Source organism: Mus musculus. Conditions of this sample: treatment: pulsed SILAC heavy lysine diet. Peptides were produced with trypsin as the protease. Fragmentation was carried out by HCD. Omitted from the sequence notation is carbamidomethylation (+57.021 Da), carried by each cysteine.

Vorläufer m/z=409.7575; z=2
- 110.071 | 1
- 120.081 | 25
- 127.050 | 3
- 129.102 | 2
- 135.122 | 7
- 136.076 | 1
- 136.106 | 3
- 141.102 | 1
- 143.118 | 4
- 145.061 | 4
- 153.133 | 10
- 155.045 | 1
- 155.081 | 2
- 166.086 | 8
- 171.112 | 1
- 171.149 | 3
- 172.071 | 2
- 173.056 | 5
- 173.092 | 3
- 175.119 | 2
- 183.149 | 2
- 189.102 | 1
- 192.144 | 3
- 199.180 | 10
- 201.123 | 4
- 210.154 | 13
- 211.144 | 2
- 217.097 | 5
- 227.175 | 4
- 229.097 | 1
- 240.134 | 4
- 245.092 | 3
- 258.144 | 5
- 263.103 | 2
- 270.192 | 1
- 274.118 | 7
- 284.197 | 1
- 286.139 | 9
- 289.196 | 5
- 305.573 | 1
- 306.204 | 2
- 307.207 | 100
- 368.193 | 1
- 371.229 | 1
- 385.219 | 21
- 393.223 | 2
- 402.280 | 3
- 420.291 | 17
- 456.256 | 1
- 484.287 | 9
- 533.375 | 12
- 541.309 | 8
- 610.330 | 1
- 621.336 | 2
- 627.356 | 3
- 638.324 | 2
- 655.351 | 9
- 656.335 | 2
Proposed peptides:
- AVDIPGLK(+6), probable, 95%
Mods: a heavy SILAC label on K8 | Elemental formula: C31[13C]6H65N9O11 | Share of listed intensity explained: 19% | Bond coverage: 4 of 7 | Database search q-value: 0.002 | Species: Mus musculus
Annotation:
y1+ +K(+6)	153.133
y4+ +PGL	420.291
y5+ +I	533.375
b2+ +AV	171.112
b3+ +D	286.139
y1-H2O+	135.122
y1-NH3+	136.106
y4-H2O+	402.280
a2+	143.118
a3+	258.144